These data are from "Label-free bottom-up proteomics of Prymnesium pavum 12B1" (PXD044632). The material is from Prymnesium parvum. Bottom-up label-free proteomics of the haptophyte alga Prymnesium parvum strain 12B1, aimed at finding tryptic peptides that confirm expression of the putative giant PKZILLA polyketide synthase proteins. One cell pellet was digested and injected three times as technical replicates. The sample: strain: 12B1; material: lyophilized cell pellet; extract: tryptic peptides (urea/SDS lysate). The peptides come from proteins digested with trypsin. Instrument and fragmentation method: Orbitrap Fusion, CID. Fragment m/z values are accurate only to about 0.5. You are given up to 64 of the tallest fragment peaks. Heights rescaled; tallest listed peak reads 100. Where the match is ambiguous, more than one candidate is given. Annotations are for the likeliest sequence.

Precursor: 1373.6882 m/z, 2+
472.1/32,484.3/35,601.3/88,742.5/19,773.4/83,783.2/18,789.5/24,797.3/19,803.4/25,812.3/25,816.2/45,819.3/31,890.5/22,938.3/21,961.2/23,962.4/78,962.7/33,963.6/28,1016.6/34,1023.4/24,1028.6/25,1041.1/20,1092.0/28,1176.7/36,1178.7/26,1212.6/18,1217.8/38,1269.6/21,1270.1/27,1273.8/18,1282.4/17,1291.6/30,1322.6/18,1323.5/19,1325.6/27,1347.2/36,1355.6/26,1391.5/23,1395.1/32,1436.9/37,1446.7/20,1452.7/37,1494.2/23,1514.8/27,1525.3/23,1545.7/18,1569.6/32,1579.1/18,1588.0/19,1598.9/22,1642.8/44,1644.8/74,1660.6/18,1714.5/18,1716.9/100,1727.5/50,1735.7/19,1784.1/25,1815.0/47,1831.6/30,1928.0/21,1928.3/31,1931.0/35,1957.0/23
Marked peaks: 773.4 [y15++]; 816.2 [b8]; 819.3 [y8]; 890.5 [y9]; 1023.4 [y20++]; 1217.8 [y12]; 1323.5 [y26++]; 1545.7 [y15]; 1644.8 [b16]; 1716.9 [y17]; 1928.0 [b19]; 1931.0 [y19]; 1957.0 [a20]
Possible peptides:
1. TQTVTVADVDGNSKLDVIAGNTGQTNK [0.90]
Modified residues: none
Formula: C113H192N34O45
From protein: PSI domain-containing protein (AB1Y20_002843, A0AB34JA34)
Position in protein: 457-483
Organism: Prymnesium parvum
Precursor neutral mass: 2745.362 Da
Order not shown by the fragments: Q2-A7, V9-D10, G11-N12, S13-L15, V17-I18, G20-K27